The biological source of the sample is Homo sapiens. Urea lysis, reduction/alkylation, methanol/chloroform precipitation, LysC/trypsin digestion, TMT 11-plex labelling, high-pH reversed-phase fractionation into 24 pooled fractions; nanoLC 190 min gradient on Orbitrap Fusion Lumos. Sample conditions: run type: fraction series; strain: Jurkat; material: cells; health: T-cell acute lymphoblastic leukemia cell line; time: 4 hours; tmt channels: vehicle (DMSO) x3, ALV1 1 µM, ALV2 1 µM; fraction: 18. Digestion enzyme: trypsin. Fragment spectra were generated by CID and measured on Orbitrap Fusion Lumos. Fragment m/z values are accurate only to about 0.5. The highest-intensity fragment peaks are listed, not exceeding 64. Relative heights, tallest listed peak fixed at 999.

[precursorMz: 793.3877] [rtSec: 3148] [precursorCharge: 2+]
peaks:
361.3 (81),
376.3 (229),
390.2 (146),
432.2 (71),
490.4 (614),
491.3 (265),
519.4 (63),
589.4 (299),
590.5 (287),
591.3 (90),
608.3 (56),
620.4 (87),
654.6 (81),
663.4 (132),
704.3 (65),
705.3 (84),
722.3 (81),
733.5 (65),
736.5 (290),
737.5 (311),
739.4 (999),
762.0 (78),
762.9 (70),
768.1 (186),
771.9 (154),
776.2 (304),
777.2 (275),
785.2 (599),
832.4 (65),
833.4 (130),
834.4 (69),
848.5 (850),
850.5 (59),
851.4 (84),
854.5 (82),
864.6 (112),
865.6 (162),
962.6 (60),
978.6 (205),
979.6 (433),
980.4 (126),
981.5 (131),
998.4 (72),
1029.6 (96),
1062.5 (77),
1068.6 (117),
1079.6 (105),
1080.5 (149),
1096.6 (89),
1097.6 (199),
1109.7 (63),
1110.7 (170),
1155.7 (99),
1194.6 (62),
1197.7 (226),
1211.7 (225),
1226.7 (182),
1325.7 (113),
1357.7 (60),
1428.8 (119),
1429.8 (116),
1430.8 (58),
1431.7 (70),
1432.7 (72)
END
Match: TC[+57.0215]NTMNQFVNK[+229.1629]
Probability correct: 0.99
Matched intensity: 26%; Protein: COP9 signalosome complex subunit 6 (COPS6, Q7L5N1); Protein's organism: Homo sapiens; Precursor neutral mass: 1584.761 Da; Order not fixed by the main ion series: T1-T4, N10-K11
Labelled peaks: 490.4 y2 | 589.4 y3 | 736.5 y4 | 491.3 y2 iso1 | 376.3 b3 or y1 | 978.6 y6 | 833.4 b7-NH3 | 980.4 b8-NH3 | 864.6 y5 | 1096.6 b9 | 705.3 b6-NH3 | 722.3 b6 | 834.4 b7-NH3 iso1 | 832.4 b7-H2O | 704.3 b6-H2O | 1109.7 y7 | 850.5 b7 | 608.3 b5